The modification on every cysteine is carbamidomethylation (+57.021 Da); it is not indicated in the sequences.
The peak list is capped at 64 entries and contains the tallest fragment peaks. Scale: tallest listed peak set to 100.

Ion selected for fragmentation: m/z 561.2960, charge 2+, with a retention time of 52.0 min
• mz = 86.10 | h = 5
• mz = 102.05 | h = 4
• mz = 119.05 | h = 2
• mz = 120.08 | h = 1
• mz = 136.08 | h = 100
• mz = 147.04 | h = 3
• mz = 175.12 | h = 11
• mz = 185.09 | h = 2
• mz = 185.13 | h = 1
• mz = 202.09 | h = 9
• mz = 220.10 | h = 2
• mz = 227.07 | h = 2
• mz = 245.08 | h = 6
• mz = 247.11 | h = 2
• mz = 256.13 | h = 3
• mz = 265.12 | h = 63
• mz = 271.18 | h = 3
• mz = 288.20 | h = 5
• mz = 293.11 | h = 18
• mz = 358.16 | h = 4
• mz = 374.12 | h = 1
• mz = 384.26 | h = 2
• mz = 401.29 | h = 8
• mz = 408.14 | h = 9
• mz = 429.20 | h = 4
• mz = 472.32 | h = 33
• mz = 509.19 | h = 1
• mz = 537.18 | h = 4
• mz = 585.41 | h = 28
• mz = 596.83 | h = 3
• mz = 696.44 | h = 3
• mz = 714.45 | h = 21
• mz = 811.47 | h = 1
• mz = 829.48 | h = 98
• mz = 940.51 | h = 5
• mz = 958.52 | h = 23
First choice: YEDEIALLR
Assignment confidence: 99%
Other contenders: none in contention
Chemical formula: C50H80N12O17 | Mass error: +0.9 ppm | Bond coverage: 8 of 8 | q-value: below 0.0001 | Precursor neutral mass: 1120.577 Da | Residues the ladder does not order: none
Identified fragments: 86.10 imm. L/I, 102.05 imm. E, 136.08 imm. Y, 175.12 y1+, 185.13 internal IA, 227.07 internal ED-H2O, 245.08 internal ED, 265.12 a2+, 271.18 y2-NH3+, 288.20 y2+, 293.11 b2+, 358.16 internal DEI, 374.12 internal EDE, 384.26 y3-NH3+, 401.29 y3+, 408.14 b3+, 429.20 internal DEIA, 472.32 y4+, 509.19 a4+, 537.18 b4+, 585.41 y5+, 696.44 y6-H2O+, 714.45 y6+, 811.47 y7-H2O+, 829.48 y7+, 940.51 y8-H2O+, 958.52 y8+

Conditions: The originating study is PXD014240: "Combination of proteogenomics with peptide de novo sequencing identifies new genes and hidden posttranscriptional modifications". The specimen is from Sordaria macrospora. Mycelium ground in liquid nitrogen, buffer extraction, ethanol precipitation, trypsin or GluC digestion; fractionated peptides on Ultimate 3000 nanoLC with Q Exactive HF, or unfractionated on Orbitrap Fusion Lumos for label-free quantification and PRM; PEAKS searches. Sample details: strain: R19027 (wild type); genotype: wild type; genome: PRJNA391581; material: mycelium; time: 7 days; medium: BMM liquid medium; method: trypsin digestion, pH 8. Proteolysis was carried out with trypsin.